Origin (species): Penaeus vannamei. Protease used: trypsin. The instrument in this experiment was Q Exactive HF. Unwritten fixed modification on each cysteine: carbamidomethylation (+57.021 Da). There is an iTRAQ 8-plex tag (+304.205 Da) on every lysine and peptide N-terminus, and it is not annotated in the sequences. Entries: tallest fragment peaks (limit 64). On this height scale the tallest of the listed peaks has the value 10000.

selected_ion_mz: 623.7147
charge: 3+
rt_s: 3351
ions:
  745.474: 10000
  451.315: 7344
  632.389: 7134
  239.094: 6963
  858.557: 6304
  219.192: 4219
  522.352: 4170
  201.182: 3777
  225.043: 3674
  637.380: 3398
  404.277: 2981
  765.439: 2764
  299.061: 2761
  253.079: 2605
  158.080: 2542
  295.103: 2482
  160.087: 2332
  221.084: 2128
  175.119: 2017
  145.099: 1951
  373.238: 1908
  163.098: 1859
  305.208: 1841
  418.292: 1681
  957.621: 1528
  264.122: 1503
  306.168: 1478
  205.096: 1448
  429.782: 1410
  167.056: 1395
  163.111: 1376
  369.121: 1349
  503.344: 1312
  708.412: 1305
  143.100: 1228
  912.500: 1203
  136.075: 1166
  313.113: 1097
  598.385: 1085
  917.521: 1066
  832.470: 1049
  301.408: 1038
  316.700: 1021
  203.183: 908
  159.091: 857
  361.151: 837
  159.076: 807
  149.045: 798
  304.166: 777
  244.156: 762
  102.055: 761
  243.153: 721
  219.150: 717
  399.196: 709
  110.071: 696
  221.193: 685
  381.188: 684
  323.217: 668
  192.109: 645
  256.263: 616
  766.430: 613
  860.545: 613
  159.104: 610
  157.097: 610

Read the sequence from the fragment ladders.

The precursor appears at m/z 623.7147 with charge 3+; its neutral mass is 1868.122 Da.

The y ladder begins at 19.018 (water plus a proton) and is read from the C-terminus:
y1 451.315: +432.297 = K(+304.21)
y2 522.352: +71.037 = A
y3 637.380: +115.028 = tentatively D
y4 708.412: +71.032 = A
y5 765.439: +57.027 = G
y6 912.500: +147.061 = F
Difference between MH+ and the last y ion: 956.63 = an open gap

b ladder from the N-terminus, baseline proton = 1.007:
b1 404.277: +403.270 = V with the terminal +304.21
b2 503.344: +99.067 = V
b3 632.389: +129.045 = E
b4 745.474: +113.085 = L/I
b5 858.557: +113.083 = L/I
b6 957.621: +99.064 = V

The steps fix VVELLVFGA[gap 115.028]AK, where a mass stands for residues that they leave open. Read L as L or I.

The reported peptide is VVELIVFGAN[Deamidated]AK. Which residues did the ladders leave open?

The gap of 115.028 is N[Deamidated], calculated 115.027.
Peptide mass: 1868.123 Da (calculated).

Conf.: very high
Peak identities:
| m/z | ion |
|---|---|
| 451.315 | y1 +K |
| 522.352 | y2 +A |
| 637.380 | y3 +N[Deamidated] |
| 708.412 | y4 +A |
| 765.439 | y5 +G |
| 912.500 | y6 +F |
| 404.277 | b1 +V |
| 503.344 | b2 +V |
| 632.389 | b3 +E |
| 745.474 | b4 +L |
| 858.557 | b5 +I |
| 957.621 | b6 +V |
| 304.166 | internal VFG |
| 102.055 | E immonium |
| 305.208 | tag ion |